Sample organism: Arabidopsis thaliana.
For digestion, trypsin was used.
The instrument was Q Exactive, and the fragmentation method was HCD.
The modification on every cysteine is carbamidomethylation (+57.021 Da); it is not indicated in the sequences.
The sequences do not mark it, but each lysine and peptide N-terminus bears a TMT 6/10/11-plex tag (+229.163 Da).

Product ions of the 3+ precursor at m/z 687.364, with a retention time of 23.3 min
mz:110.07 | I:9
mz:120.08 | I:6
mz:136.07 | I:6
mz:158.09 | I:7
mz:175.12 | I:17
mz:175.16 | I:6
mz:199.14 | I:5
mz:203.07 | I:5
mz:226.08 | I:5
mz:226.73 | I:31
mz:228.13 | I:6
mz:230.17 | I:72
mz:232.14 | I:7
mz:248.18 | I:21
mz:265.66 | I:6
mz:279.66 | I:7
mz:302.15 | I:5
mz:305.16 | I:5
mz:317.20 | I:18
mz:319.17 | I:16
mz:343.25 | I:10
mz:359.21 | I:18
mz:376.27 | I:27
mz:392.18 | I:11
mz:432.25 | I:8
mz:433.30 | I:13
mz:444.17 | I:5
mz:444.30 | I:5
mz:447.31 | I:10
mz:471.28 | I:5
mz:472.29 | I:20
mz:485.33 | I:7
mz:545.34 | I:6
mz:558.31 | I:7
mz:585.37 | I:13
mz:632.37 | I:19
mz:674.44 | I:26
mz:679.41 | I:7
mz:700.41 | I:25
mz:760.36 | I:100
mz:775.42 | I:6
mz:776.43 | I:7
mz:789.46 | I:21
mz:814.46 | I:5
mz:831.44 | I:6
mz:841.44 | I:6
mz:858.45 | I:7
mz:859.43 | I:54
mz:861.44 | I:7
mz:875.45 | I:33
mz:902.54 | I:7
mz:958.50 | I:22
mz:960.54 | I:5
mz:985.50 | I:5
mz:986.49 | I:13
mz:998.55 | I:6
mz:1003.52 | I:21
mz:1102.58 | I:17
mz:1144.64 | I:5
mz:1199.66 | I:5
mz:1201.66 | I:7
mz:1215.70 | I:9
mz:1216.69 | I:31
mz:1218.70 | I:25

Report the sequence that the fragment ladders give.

The precursor sits at m/z 687.364 with charge 3+, so the neutral mass is 2059.070 Da.

y ions in order from the C-terminus, measured from water plus a proton (19.018):
y1 175.12: +156.10 = R
y2 232.14: +57.02 = G
y3 319.17: +87.03 = S
y4 432.25: +113.08 = L/I
y5 545.34: +113.09 = L/I
y6 632.37: +87.03 = S
y8 875.45: +243.08 = a mass that would fit D + Q, or E + N
y9 1003.52: +128.07 = Q
y10 1102.58: +99.06 = V
Taking the last y ion from MH+ leaves 957.50 = an open gap

b series, read from the N-terminus, beginning at a proton (1.007):
b1 317.20: +316.19 = S with the terminal +229.16
b3 471.28: +154.08 = a mass that would fit G + P
b4 558.31: +87.03 = S
b6 760.36: +202.05 = a mass that would fit D + S
b7 859.43: +99.07 = V
b8 958.50: +99.07 = V

These steps get as far as S(154.08 Da)S(202.05 Da)VVVQ(243.08 Da)SLLSGR, leaving the gaps open. Leu and Ile weigh the same, so both are written L.

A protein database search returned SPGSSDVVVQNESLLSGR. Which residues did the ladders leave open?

154.08: PG, 154.074 by calculation
202.05: SD, 202.059 by calculation
243.08: NE, 243.086 by calculation
Peptide mass: 2059.075 Da (calculated).

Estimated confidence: near certain, 99%
Annotated peaks: 760.36 b6 | 230.17 cleaved tag | 859.43 b7 | 875.45 y8 | 958.50 b8 | 1003.52 y9 | 632.37 y6 | 317.20 b1 | 175.12 y1 | 1102.58 y10 | 319.17 y3 | 986.49 y9-17 | 432.25 y4 | 158.09 y1-17 | 232.14 y2 | 558.31 b4 | 228.13 int. VQ | 545.34 y5 | 831.44 a7 | 302.15 y3-17 | 985.50 y9-18 | 203.07 int. SD | 444.17 int. PGSSD | 199.14 int. VV | 471.28 b3